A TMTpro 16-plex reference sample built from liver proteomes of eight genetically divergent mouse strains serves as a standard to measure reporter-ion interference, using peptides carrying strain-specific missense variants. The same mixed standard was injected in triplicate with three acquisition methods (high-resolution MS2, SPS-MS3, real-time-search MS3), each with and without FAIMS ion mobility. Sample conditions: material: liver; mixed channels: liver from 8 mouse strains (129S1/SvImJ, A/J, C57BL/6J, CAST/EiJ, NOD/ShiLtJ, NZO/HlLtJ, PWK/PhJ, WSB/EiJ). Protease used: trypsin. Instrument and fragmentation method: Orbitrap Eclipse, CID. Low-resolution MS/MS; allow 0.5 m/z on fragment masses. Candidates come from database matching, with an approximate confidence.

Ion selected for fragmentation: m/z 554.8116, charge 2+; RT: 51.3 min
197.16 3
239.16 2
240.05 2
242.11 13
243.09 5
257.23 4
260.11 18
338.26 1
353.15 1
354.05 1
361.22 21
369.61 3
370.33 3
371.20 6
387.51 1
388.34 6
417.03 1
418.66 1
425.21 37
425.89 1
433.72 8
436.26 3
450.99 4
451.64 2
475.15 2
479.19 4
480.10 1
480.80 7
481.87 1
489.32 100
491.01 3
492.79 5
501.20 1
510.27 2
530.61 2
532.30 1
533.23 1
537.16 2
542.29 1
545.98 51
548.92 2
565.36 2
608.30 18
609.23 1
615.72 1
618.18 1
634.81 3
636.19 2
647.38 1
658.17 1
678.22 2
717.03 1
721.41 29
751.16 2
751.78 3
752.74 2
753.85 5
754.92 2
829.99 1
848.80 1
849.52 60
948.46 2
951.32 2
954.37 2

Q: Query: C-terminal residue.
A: Leucine or isoleucine (L/I).

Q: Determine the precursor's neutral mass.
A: Applying (m/z − 1.00728) × 2 yields 1107.609 Da.

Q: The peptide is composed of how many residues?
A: 7 residues.

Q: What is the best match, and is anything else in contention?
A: (tmtpro)-SSELQQL, confident, 99%

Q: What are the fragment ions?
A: 849.52: b5; 545.98: precursor-H2O++; 721.41: b4; 260.11: y2; 608.30: b3; 242.11: y2-H2O; 388.34: y3; 371.20: y3-NH3; 479.19: b2; 370.33: y3-H2O; 480.10: b2 isotope; 609.23: b3 isotope

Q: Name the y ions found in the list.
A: y2 and y3.

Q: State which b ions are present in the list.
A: b2, b3, b4 and b5.

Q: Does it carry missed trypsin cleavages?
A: There are none.

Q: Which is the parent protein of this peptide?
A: COMM domain-containing protein 4 (Commd4, Q9CQ02), residues 90 to 96; the same sequence is also encoded elsewhere (other genes: 1).